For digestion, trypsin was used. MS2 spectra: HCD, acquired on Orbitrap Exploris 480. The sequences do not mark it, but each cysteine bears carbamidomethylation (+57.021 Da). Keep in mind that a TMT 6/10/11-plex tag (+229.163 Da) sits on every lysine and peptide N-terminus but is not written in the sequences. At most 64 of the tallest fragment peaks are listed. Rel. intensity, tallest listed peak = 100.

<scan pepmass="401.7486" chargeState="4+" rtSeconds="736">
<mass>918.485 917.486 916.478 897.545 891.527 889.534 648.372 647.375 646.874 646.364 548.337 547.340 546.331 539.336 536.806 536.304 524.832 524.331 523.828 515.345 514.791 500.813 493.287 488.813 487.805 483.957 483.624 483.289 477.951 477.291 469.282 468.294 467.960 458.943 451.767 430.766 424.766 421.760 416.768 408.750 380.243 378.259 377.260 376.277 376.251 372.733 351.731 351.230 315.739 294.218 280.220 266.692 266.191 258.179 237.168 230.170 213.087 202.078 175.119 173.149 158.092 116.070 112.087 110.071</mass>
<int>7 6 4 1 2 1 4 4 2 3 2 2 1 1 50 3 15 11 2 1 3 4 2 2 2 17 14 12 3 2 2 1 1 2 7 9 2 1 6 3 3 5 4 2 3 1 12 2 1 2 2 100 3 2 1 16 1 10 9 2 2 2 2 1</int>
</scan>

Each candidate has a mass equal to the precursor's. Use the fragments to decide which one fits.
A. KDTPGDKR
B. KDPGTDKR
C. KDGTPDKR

Candidate C: KDGTPDKR. Ion matches (b and y): 7 for A, 7 for B and 10 for C.

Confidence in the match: almost certain, 98%
Assignments: 175.12 y1, 266.69 y2^2, 372.73 y4^2, 451.77 y6^2, 294.22 b1^2, 351.73 b2^2, 380.24 b3^2, 430.77 b4^2, 536.81 b6^2, 477.29 b7^3, 158.09 y1-17, 258.18 y2-17^2, 421.76 b4-18^2, 213.09 PD internal, 112.09 immonium R-17, 230.17 whole tag